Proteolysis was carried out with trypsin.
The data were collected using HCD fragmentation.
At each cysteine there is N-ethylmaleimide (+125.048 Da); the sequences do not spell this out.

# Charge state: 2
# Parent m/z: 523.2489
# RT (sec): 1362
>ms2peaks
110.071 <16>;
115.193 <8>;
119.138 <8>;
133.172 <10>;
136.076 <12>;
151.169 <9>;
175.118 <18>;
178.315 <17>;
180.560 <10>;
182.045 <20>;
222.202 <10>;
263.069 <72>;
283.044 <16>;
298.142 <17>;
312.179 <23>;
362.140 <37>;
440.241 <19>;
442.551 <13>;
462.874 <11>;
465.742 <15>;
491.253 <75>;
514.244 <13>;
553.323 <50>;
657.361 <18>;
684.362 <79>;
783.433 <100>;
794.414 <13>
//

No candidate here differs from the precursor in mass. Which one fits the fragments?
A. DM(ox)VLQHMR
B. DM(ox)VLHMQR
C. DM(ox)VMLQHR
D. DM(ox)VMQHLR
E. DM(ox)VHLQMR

It is C, DM(ox)VMLQHR. b and y ions matched in the spectrum: 6 for A, 6 for B, 9 for C, 7 for D and 6 for E.

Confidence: high
Fragment matches:
110.071: Imm-H
175.118: y1
263.069: b2
298.142: b3-CH4SO
312.179: y2
362.140: b3
440.241: y3
465.742: y7(2+)
491.253: precursor-CH4SO(2+)
514.244: precursor-H2O(2+)
553.323: y4
684.362: y5
783.433: y6